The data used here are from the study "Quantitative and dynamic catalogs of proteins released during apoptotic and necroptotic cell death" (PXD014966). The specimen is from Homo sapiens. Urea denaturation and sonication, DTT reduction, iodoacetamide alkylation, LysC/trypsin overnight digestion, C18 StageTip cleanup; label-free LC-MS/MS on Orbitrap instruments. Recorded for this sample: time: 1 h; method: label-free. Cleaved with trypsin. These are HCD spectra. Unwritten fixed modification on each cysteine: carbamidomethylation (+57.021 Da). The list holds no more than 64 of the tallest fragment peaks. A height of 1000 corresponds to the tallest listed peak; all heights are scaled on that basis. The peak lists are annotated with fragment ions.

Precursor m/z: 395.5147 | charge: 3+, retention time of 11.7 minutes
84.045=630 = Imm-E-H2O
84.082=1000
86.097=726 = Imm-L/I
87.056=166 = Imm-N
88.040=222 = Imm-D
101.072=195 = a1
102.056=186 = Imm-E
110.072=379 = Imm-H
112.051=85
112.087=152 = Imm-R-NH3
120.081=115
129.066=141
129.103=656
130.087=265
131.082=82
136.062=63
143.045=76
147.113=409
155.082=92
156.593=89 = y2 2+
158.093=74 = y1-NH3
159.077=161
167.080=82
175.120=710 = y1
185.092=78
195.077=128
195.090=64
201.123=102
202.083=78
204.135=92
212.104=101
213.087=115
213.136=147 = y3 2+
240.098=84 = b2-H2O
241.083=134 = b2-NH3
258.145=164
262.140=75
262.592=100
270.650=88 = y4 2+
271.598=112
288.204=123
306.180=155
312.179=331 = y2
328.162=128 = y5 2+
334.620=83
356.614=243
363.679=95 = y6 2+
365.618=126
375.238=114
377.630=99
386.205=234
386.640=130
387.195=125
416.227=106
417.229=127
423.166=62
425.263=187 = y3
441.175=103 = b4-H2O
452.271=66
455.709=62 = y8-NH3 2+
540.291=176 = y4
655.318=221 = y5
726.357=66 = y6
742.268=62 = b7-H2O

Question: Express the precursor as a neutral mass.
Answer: Take the m/z, subtract 1.00728, multiply what remains by 3, and you get 1183.522 Da.

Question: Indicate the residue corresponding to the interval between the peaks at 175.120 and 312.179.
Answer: The gap is 137.059, which matches histidine (H), residue mass 137.059.

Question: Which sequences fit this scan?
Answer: QENSADDLHR
Match confidence: 0.99
Also possible: none found

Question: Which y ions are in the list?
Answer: y1, y2, y3, y4, y5 and y6.

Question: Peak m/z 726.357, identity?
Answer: The ion y6 accounts for m/z 726.357: the last 6 residues (ADDLHR), charge 1+.

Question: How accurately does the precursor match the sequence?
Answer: Against the calculated m/z of 395.5145, the error is +0.4 ppm.

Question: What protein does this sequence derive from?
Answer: Protein DOP1B (DOP1B, Q9Y3R5), residues 1018 to 1027.